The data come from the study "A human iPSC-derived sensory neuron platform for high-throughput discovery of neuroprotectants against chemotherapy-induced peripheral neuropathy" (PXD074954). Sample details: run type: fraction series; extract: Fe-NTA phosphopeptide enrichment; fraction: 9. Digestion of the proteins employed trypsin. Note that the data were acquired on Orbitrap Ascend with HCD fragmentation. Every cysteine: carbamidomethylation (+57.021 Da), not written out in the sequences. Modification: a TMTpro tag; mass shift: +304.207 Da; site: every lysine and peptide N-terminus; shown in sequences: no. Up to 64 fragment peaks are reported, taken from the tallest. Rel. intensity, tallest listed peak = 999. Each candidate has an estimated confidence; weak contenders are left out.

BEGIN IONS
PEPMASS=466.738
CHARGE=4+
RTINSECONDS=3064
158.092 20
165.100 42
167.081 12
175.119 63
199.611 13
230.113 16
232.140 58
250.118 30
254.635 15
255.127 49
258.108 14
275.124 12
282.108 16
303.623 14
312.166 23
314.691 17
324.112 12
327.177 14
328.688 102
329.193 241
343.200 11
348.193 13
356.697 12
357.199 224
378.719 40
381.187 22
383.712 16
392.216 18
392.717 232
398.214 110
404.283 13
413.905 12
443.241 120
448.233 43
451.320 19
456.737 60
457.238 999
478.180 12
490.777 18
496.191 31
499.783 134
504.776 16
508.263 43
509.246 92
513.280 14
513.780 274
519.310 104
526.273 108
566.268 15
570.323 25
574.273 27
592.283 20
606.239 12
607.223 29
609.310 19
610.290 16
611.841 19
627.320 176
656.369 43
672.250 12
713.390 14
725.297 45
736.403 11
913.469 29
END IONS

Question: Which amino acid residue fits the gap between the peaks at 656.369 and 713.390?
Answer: Gap of 57.021 observed, consistent with residue mass 57.021 for glycine (G).

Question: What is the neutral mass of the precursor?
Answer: The calculation (m/z − 1.00728) × 4 returns 1862.923 Da.

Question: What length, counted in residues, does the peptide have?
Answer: The peptide has 14 residues.

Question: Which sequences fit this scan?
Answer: VDHGAEIITQS[+79.9663]PGR (confidence 99%)

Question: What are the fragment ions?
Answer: y1 (175.12) | y2 (232.14) | y3 (329.19) | y3^2 (165.10) | y4 (496.19) | y6 (725.30) | b1 (404.28) | b2 (519.31) | b3 (656.37) | b3^2 (328.69) | b4 (713.39) | b4^2 (357.20) | b5^2 (392.72) | b6 (913.47) | b6^2 (457.24) | b7^2 (513.78) | b8^2 (570.32) | y1-NH3 (158.09) | y3-NH3 (312.17) | y4-H3PO4 (398.21) | y4-H2O (478.18) | y4-H3PO4^2 (199.61) | y5-H3PO4 (526.27) | y5-H2O (606.24) | y5-NH3 (607.22) | y5-H2O^2 (303.62) | y6-H3PO4 (627.32) | b4-H2O^2 (348.19) | b5-H2O^2 (383.71) | b6-H2O^2 (448.23) | b7-H2O^2 (504.78) | b9-H2O^2 (611.84) | internal-TQ (230.11) | internal-GAE (258.11) | internal-ITQ (343.20)

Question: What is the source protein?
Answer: Microtubule-associated protein 2 (MAP2, P11137), residues 1772 to 1785.

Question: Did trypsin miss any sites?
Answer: Count: 0.

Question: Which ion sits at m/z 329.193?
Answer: It is y3 at m/z 329.193: the last 3 residues (PGR), charge 1+.